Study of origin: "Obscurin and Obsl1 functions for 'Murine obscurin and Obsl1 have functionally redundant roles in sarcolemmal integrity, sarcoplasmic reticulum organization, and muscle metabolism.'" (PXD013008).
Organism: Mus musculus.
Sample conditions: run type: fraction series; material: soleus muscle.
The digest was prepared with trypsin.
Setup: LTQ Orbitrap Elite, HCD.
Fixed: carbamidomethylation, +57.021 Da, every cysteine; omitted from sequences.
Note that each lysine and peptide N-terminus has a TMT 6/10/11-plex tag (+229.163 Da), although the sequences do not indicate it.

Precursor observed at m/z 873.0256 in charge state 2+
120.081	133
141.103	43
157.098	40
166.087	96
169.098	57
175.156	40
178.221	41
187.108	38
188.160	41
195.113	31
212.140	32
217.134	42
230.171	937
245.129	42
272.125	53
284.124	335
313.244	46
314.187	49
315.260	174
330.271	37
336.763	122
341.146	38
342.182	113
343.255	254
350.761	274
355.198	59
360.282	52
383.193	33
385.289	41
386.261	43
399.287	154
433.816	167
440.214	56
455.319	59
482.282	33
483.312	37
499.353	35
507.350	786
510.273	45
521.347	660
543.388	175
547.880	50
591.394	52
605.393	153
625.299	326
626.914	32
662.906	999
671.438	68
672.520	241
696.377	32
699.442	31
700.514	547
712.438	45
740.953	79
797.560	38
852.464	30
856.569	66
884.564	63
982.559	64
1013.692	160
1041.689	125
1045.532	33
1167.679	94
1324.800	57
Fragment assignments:
* 166.087 = y(1)+ +F
* 1045.532 = y(10)+
* 343.255 = b(1)+ +L
* 700.514 = b(2)+ +K
* 797.560 = b(3)+ +P
* 1041.689 = b(5)+ +PF
* 605.393 = b(7)++ +PA
* 1324.800 = b(8)+ +D
* 662.906 = b(8)++
* 712.438 = b(9)++ +V
* 740.953 = b(10)++ +G
* 315.260 = a(1)+
* 672.520 = a(2)+
* 1013.692 = a(5)+
* 272.125 = int DVG
* 284.124 = int PAD
* 342.182 = int PPF
* 383.193 = int PADV
* 440.214 = int PADVG
* 510.273 = int PPFPA
* 625.299 = int PPFPAD
* 699.442 = int KPPF
* 120.081 = imm F
* 230.171 = whole tag
Candidate: LKPPFPADVGVF
Posterior probability: 99%
Modifications: only the fixed ones
Calculated mass: 1744.0329 Da
Cleavages seen: 9 of 11
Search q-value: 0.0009
Source protein: NADH dehydrogenase [ubiquinone] flavoprotein 1, mitochondrial (Ndufv1, Q91YT0)
Residues: 225-236
Observed mass: 1744.037 Da
Order not fixed by the main ion series: P4-F5, P6-A7